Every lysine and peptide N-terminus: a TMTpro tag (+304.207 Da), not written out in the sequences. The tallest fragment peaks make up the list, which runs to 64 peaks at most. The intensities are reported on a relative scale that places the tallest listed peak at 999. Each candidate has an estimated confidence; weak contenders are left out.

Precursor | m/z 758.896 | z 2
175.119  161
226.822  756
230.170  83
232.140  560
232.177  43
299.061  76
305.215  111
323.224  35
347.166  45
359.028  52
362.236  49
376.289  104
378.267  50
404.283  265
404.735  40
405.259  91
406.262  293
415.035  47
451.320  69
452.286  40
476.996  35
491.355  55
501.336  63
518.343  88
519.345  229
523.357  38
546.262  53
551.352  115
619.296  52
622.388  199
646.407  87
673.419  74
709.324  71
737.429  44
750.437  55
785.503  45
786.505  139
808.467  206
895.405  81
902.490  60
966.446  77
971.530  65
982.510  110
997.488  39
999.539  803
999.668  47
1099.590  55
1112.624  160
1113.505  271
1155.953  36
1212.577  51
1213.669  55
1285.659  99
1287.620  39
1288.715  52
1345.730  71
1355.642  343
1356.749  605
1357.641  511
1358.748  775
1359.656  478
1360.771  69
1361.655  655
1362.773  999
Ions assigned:
175.119 → y1 +R
232.140 → y2 +G
347.166 → y3 +D
546.262 → y5 +QA
709.324 → y6 +Y
895.405 → y7 +W
966.446 → y8 +A
1113.505 → y9 +F
404.283 → b1 +V
551.352 → b2 +F
622.388 → b3 +A
808.467 → b4 +W
971.530 → b5 +Y
1099.590 → b6 +Q
1285.659 → b8 +AD
376.289 → a1
523.357 → a2
305.215 → whole tag
Ranked matches:
1) VFAWYQADGR (prob. 99%)
Formula: C65[13C]7H102N16[15N]2O18; Intensity explained: 23%; Cleavages seen: 9 of 9; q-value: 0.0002; Observed mass: 1515.777 Da; Order not shown by the fragments: none
Probably mixed in: TIPGLIANMQR/2 at m/z 759.44, with b2 519.345, y5 619.296, b4 673.419, b5 786.505, y8 902.490, y9 999.539, y10 1112.624

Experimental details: Enzymatic digestion was performed using trypsin. Data were collected on Orbitrap Fusion Lumos.